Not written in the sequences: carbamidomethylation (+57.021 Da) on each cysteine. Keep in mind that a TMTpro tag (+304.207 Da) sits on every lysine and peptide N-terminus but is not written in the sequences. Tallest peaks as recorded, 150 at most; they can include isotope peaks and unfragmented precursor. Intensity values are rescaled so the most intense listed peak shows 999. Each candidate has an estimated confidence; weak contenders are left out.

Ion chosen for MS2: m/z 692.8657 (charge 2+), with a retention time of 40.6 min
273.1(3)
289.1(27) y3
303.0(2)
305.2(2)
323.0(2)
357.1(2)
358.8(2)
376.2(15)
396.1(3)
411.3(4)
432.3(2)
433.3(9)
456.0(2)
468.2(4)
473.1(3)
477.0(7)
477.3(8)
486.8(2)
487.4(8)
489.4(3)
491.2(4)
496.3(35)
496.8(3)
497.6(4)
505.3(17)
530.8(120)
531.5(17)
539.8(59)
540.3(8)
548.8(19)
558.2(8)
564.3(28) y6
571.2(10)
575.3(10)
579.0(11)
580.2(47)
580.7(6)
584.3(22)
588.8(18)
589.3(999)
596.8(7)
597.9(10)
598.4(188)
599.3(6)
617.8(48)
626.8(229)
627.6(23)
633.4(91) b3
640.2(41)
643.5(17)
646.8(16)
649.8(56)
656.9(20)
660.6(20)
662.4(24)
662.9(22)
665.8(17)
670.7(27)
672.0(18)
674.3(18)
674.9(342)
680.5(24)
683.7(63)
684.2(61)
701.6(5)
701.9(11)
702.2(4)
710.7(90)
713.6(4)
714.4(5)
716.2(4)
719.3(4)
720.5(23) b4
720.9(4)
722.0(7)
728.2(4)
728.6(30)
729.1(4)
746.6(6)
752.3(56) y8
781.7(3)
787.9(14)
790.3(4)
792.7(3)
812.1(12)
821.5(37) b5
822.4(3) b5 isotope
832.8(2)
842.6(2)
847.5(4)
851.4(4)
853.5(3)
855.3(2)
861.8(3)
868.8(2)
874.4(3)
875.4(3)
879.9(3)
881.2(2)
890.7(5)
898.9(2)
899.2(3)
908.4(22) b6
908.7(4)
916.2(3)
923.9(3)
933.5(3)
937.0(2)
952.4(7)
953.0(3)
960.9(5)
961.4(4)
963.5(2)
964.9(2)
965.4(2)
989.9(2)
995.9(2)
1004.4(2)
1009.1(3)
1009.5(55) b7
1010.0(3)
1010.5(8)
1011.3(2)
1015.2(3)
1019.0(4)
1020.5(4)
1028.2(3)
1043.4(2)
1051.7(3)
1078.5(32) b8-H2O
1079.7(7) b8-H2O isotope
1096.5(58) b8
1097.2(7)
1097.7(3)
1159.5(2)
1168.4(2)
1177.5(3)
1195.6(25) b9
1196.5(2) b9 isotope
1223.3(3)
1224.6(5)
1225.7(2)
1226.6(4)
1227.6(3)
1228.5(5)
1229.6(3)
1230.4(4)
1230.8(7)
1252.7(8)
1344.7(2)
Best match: QTVSTSTSVGN
Estimated probability: 90%
Close rivals: none found
Modified residues: only the fixed ones | Calculated mass: 1383.7166 Da | Matched intensity: 13% | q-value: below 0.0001 | Organism: Streptomyces formicae | Neutral mass: 1383.717 Da | Residues the ladder does not order: Q1-V3, G10-N11

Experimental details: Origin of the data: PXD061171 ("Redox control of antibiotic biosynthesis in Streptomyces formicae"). The origin of the sample is Streptomyces formicae. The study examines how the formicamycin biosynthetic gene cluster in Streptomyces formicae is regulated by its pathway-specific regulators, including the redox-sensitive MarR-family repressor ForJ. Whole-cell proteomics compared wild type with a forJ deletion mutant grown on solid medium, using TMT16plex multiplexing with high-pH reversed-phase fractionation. Sample conditions: material: whole-cell biomass; medium: SFM agar; time: 5 days growth. Protease for the digest: trypsin. The spectra come from Orbitrap Eclipse, and fragmentation was by CID. Fragment masses are of low resolution, good to about 0.5 m/z.